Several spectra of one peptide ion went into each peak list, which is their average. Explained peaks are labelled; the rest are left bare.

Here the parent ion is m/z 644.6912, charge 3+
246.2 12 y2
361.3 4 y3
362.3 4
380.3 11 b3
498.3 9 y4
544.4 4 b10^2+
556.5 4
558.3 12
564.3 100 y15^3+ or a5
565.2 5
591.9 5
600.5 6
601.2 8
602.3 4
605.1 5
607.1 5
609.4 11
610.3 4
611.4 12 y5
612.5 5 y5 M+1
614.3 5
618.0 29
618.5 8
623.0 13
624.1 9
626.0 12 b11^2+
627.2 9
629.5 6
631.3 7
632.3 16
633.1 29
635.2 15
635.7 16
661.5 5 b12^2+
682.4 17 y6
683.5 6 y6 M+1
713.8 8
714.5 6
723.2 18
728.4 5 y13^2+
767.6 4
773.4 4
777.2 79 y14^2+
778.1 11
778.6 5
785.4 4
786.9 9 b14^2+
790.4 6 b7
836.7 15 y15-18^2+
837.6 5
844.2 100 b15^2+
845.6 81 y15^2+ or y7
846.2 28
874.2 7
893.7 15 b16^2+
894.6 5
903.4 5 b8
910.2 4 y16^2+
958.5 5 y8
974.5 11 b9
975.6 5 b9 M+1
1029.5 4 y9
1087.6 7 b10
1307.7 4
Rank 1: IEHPDVVLALYAIHDVK (0.99)
Chemical formula: C90H142N22O25
Explained intensity: 62%
Source protein: Signal recognition particle subunit srp68 (srp68, O74436)
Protein positions: 297-313

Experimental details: The sample material stems from Schizosaccharomyces pombe. Fragmentation by CID. Fragment masses are of low resolution, good to about 0.5 m/z.